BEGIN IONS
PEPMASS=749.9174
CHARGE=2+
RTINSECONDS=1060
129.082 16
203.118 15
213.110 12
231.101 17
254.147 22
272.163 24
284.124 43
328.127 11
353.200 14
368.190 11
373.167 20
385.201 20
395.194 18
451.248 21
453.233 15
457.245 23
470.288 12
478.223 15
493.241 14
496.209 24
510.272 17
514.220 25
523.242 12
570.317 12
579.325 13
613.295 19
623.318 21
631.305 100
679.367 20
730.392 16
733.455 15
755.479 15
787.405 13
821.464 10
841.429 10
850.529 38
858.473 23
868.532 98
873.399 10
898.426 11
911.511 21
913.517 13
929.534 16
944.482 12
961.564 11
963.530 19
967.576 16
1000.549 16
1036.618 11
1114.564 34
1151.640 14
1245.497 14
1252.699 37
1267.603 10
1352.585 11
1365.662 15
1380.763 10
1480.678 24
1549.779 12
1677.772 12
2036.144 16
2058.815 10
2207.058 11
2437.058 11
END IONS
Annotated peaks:
254.147,b3-H2O
272.163,b3
284.124,internal PAD
514.220,internal PADTE
570.317,b6
613.295,y6-H2O
631.305,y6
730.392,y7
841.429,y8-NH3
850.529,b9-H2O
858.473,y8
868.532,b9
911.511,y9-H2O
929.534,y9
1000.549,y10
1036.618,b11
1114.564,y11
1151.640,b12
1252.699,b13
Matches: {"IGTLNAAKVPADTEV": 0.99}
Formula: C65H111N17O23 | Share of listed intensity explained: 47% | Bond coverage: 10 of 14 | Source protein: Triosephosphate isomerase (TPI1, P60174) | Location: 26-40 | Organism: Homo sapiens | Observed mass: 1497.820 Da | Residues whose order the peaks leave open: I1-T3, P10-A11, E14-V15

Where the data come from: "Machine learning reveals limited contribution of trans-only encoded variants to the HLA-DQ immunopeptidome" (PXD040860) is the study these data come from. The biological material was derived from Homo sapiens. Recorded for this sample: run type: fraction series; strain: IHW09063; material: HLA-homozygous B lymphoblastoid cells; medium: RPMI with 15% fetal bovine serum and sodium pyruvate; extract: HLA-DQ-bound peptides (SPVL3 antibody affinity eluate); fraction: RP-HPLC fraction 20. A protease was not used on the sample before the peptides were measured. Tandem mass spectra were obtained on TripleTOF 5600.